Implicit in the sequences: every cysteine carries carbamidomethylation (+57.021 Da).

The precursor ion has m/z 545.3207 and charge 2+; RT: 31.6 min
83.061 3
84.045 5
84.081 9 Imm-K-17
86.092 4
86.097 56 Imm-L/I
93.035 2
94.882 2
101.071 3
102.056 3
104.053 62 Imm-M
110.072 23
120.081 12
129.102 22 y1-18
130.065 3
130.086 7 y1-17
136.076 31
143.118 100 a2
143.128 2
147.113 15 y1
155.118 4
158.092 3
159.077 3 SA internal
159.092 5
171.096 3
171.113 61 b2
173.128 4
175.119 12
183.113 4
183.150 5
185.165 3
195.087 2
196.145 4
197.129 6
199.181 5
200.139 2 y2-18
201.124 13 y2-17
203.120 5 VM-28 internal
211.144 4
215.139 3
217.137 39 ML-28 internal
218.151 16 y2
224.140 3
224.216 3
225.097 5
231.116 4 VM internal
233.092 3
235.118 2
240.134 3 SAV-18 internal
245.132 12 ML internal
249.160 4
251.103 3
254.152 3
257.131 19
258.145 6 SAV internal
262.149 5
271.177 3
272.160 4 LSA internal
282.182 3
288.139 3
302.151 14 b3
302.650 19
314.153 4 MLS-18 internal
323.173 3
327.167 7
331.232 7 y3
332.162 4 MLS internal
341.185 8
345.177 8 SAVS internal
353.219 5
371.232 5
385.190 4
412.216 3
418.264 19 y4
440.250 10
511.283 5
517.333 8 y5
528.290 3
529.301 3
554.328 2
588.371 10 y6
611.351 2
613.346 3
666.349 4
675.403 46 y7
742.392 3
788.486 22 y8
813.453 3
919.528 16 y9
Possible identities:
1. AVMLSAVSLAK (99%)
PTMs: none
Formula: C48H88N12O14S
Calculated mass: 1088.6264 Da
Error: +0.4 ppm
Matched intensity: 66%
Bond coverage: 9 of 10
Source protein: Signal recognition particle subunit SRP72 (EmuJ_000209900, A0A087W0T2)
Position in protein: 241-251
Organism: Echinococcus multilocularis
Measured neutral mass: 1088.627 Da
Stretches of unproven order: A1-V2

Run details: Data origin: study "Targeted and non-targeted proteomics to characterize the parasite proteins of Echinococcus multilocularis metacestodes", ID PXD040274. Sample species: Echinococcus multilocularis. Conditions of this sample: material: metacestode vesicle tissue; method: nanoLC C18, Q Exactive, data-dependent label-free. The proteins underwent trypsin digestion. Frag. method: HCD.